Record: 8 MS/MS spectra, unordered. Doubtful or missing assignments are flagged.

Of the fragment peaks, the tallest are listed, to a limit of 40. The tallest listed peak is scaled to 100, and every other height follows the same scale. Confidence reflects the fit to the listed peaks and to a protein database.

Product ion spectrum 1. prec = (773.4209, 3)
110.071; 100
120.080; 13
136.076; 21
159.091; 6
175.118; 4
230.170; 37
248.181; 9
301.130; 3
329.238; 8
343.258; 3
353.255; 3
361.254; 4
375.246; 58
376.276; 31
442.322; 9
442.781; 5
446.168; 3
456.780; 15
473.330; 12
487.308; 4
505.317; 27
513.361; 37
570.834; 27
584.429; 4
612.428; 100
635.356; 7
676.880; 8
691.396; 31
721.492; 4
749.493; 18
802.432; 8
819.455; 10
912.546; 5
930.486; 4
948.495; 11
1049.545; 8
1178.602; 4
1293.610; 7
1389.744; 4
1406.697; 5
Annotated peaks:
immonium H	110.071
immonium Y	136.076
immonium W	159.091
whole tag	230.170
int(HY)	301.130
b1	329.238
b5(2+)	375.246
y1	376.276
b2	442.322
b6(2+)	456.780
y2-H2O	487.308
y2	505.317
b3	513.361
b8(2+)	570.834
a4	584.429
b4	612.428
b9(2+)	635.356
b10-H2O(2+)	676.880
y3	691.396
a5	721.492
b5	749.493
y4-NH3	802.432
y4	819.455
b6	912.546
y5-H2O	930.486
y5	948.495
y6	1049.545
y8	1293.610
y9	1406.697
Top candidate: (+229.16)-VIAVHYLDETEQWEK(+229.16)
Assignment confidence: near certain
PTMs: a TMT 6/10/11-plex tag on the N-terminus and a TMT 6/10/11-plex tag on K15; Protein match: Complement C3 (C3, P01024); Taxon: Homo sapiens; Neutral mass: 2317.241 Da

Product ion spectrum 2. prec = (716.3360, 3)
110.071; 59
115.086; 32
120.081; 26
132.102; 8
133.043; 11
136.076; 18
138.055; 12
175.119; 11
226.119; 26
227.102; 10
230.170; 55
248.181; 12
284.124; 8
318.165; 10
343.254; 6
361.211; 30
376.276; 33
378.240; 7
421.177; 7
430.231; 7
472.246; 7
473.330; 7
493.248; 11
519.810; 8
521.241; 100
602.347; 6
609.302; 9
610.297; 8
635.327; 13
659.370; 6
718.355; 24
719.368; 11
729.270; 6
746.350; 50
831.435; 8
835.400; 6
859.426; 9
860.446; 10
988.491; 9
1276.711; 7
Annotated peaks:
immonium H	110.071
y1	132.102
immonium C(cam)	133.043
immonium Y	136.076
int(PQ)	226.119
int(PE)	227.102
whole tag	230.170
int(GPE)	284.124
y3	318.165
b1	361.211
y5	472.246
a2	493.248
b2	521.241
y6	609.302
a4	718.355
b4	746.350
b5	859.426
Top candidate: (+229.16)-MC(+57.02)PQLQQYEMHGPEGL
Assignment confidence: near certain
PTMs: a TMT 6/10/11-plex tag on the N-terminus and carbamidomethylation on C2; Protein match: Alpha-2-macroglobulin (A2M, P01023); Taxon: Homo sapiens; Neutral mass: 2145.986 Da

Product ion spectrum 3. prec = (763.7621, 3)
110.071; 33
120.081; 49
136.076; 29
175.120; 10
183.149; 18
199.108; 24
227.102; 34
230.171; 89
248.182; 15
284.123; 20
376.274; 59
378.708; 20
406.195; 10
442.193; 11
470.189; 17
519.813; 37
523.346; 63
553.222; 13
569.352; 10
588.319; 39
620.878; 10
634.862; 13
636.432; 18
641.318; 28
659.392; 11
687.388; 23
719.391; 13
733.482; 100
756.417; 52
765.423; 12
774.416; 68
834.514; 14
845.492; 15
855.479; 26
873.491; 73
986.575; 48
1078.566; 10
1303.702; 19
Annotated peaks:
immonium F	120.081
int(TP)	199.108
int(PE)	227.102
whole tag	230.171
int(PEG)	284.123
y1	376.274
int(PEGGE)	470.189
y2	523.346
b3	588.319
y3	636.432
a4	659.392
b4	687.388
y4	733.482
b5-H2O	756.417
b5	774.416
y5	834.514
a6	845.492
b6-H2O	855.479
b6	873.491
b7	986.575
y10	1303.702
Top candidate: (+229.16)-Q(+0.98)TQVSVLPEGGETPLFK(+229.16)
Assignment confidence: toss-up
Could also be: (+229.16)-QTQ(+0.98)VSVLPEGGETPLFK(+229.16) [toss-up]
Neutral mass: 2288.264 Da

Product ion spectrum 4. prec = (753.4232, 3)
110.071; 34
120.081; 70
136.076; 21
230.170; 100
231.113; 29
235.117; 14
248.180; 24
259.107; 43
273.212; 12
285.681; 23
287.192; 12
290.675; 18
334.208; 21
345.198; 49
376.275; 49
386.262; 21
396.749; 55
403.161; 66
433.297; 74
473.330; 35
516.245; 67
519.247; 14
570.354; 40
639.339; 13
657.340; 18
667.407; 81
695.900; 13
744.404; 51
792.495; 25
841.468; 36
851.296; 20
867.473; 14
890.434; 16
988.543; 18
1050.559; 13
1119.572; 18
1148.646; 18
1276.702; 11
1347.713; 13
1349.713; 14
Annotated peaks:
immonium Y	136.076
whole tag	230.170
b1	345.198
y1	376.275
y4(2+)	396.749
y2	473.330
b4-H2O	639.339
b4	657.340
y10(2+)	695.900
y4	792.495
b6	867.473
y8	1148.646
Top candidate: (+229.16)-DPNTPLLQ(+0.98)GIADYRPK(+229.16) as its M+1 isotope
Assignment confidence: very likely
PTMs: a TMT 6/10/11-plex tag on the N-terminus, deamidation on Q8 and a TMT 6/10/11-plex tag on K16; Protein match: Transcobalamin-2 (TCN2, P20062); Taxon: Homo sapiens; Neutral mass: 2257.248 Da (M+1 peak)

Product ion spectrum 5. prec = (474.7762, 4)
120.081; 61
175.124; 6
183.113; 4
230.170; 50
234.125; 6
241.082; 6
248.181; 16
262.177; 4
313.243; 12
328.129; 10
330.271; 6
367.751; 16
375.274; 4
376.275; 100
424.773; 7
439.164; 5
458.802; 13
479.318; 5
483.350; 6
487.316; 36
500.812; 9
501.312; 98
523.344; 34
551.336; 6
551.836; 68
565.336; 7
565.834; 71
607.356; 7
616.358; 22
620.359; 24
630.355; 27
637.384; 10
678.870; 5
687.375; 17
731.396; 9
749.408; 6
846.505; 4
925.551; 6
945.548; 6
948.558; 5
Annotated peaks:
immonium F	120.081
whole tag	230.170
y2(2+)	262.177
b2(2+)	367.751
y1	376.275
b5(2+)	501.312
y2	523.344
b6(2+)	565.834
y3-NH3	620.359
b7(2+)	630.355
y3	637.384
b8-NH3(2+)	678.870
b8(2+)	687.375
y4-NH3	749.408
Top candidate: (+229.16)-FK(+229.16)D(-18.01)LGEENFK(+229.16)
Assignment confidence: likely
Could also be: (+229.16)-FK(+229.16)DLGE(-18.01)ENFK(+229.16) [long shot]
Protein match: Albumin (ALB, P02768); Taxon: Homo sapiens; Neutral mass: 1895.076 Da

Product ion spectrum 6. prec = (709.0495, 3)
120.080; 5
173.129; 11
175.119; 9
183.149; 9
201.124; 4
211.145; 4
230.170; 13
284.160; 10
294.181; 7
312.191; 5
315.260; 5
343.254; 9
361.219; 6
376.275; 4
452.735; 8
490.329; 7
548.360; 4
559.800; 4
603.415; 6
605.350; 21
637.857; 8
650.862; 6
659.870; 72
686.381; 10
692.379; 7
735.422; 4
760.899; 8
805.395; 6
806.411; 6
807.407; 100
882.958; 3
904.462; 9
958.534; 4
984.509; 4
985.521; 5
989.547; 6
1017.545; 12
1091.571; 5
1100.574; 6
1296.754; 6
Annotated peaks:
immonium F	120.080
int(TV-CO)	173.129
y1	175.119
int(PI-CO)	183.149
int(TV)	201.124
int(PI)	211.145
whole tag	230.170
int(PIT-H2O)	294.181
int(PIT)	312.191
a1	315.260
b1	343.254
y3	361.219
b3	605.350
y12-H2O(2+)	650.862
y12(2+)	659.870
b4	692.379
y14(2+)	760.899
b5	807.407
b6	904.462
y9-H2O	989.547
b7	1017.545
y10-NH3	1091.571
b8-H2O	1100.574
Top candidate: (+229.16)-LFDSDPITVTVPVEVSR + a sodium ion in place of a proton (+21.982 Da) (site open)
Assignment confidence: very likely
Protein match: Clusterin (CLU, P10909); Taxon: Homo sapiens; Neutral mass: 2124.127 Da

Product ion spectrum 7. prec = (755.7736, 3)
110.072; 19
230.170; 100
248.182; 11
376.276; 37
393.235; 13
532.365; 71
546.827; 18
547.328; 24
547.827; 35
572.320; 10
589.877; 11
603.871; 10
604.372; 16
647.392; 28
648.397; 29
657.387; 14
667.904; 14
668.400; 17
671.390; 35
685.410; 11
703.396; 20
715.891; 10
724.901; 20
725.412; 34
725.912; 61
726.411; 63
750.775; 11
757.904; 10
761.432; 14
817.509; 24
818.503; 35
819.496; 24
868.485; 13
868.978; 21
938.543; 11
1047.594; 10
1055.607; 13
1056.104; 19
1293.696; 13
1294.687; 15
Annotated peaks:
whole tag	230.170
y1	376.276
b1	393.235
y3	532.365
b5(2+)	546.827
b5(2+)+i	547.328
y4	647.392
y6	817.509
Top candidate: (+229.16)-YVNK(+229.16)EIQN(+0.98)AVN(+0.98)GVK(+229.16)
Assignment confidence: toss-up
Could also be: (+229.16)-YVN(+0.98)K(+229.16)EIQNAVN(+0.98)GVK(+229.16) [long shot]; (+229.16)-YVNK(+229.16)EIQ(+0.98)NAVN(+0.98)GVK(+229.16) [long shot]
Neutral mass: 2264.299 Da

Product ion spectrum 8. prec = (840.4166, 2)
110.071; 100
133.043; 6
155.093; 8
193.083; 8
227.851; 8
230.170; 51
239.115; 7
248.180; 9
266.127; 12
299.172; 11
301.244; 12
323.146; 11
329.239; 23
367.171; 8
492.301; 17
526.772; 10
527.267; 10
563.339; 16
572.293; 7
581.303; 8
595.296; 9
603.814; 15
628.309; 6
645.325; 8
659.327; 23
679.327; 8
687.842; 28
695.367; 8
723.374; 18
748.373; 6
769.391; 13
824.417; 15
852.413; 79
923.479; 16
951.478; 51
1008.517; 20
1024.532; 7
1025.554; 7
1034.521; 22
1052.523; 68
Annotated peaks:
immonium H	110.071
immonium C(cam)	133.043
y2	193.083
whole tag	230.170
int(TH)	239.115
int(HQ)	266.127
int(QGL)	299.172
a1	301.244
int(HQG)	323.146
b1	329.239
int(THQ)	367.171
b2	492.301
b3	563.339
b8(2+)	595.296
y6	628.309
b9(2+)	659.327
b10-NH3(2+)	679.327
b10(2+)	687.842
b4	723.374
a5	824.417
b5	852.413
b6	951.478
a7	1024.532
b7-H2O	1034.521
b7	1052.523
Top candidate: (+229.16)-VYAC(+57.02)EVTHQGLSS
Assignment confidence: near certain
PTMs: a TMT 6/10/11-plex tag on the N-terminus and carbamidomethylation on C4; Neutral mass: 1678.819 Da

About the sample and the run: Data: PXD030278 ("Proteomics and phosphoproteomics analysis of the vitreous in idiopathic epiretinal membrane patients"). The sample comes from Homo sapiens. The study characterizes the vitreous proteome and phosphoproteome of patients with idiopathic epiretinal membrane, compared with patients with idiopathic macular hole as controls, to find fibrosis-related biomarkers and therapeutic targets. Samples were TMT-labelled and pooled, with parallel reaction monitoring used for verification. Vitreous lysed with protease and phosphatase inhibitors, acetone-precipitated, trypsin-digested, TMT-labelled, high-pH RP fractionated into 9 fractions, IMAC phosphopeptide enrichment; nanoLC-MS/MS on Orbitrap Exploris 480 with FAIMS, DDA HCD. Sample details: material: vitreous humor. Protein digestion was performed with trypsin. Precursors were fragmented using HCD; instrument: Orbitrap Exploris 480.